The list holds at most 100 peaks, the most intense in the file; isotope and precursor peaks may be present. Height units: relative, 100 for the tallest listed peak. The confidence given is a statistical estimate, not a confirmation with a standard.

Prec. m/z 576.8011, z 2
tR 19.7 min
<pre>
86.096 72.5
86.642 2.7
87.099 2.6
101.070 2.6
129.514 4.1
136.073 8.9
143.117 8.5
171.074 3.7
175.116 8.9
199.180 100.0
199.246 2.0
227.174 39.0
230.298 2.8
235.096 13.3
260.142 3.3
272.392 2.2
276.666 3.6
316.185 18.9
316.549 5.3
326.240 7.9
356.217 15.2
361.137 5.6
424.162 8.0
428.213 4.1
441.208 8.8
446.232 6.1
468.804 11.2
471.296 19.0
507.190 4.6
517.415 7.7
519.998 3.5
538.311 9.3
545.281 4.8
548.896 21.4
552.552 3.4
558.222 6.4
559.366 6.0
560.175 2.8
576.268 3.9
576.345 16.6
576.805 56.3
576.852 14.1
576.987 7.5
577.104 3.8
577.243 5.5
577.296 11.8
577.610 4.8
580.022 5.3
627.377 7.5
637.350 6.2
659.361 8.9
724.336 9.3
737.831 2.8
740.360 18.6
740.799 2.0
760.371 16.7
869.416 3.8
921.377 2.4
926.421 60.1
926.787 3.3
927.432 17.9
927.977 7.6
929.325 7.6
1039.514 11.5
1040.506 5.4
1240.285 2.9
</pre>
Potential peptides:
  ILGEELGYMK [98%]
Modifications: none | Elemental formula: C52H85N11O16S | Theoretical neutral mass: 1151.5896 Da | Explained intensity: 45% | Precursor neutral mass: 1151.588 Da | Residues the ladder does not order: E5-G7, Y8-K10
Interpreted peaks: 441.208 y3; 740.360 y6; 869.416 y7; 926.421 y8; 1039.514 y9; 227.174 b2; 260.142 y2-H2O; 637.350 b6-H2O; 199.180 a2; 86.096 immonium L/I; 136.073 immonium Y; 87.099 immonium L/I 13C; 927.432 y8 13C

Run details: Proteins were digested with trypsin. Which fragmentation method? CID.